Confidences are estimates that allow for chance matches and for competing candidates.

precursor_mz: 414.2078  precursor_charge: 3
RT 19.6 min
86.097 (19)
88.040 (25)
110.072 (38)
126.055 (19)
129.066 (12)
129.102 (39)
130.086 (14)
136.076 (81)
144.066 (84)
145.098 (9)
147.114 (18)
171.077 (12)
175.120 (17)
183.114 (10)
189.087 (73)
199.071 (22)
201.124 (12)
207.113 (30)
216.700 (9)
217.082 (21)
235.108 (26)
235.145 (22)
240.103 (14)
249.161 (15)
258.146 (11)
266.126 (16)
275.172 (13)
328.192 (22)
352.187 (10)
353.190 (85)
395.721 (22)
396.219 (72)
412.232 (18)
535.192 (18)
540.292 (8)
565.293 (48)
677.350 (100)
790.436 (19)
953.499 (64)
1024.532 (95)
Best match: DTAYLHQHQK
Confidence: 99%
Alternative assignments: none close
Modified residues: none
Precursor mass error: +1.6 ppm
Share of listed intensity explained: 61%
Backbone bonds with an ion: 8 of 9
Residues the ladder does not order: D1-T2
Annotation:
677.350,y5
1024.532,y8
136.076,imm. Y
189.087,a2
953.499,y7
129.102,y1-H2O
110.072,imm. H
207.113,int AY-CO
235.108,int AY
88.040,a1
199.071,b2-H2O
395.721,y6++
217.082,b2
790.436,y6
86.097,imm. L/I
412.232,y3
147.114,y1
266.126,int HQ
130.086,y1-NH3
275.172,y2
258.146,y2-NH3
540.292,y4

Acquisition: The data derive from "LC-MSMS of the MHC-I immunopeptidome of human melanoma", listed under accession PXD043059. The sample derives from Homo sapiens. The sample: extract: MHC class I immunoprecipitated peptides. Undigested sample; no protease applied. Instrument used: orbitrap.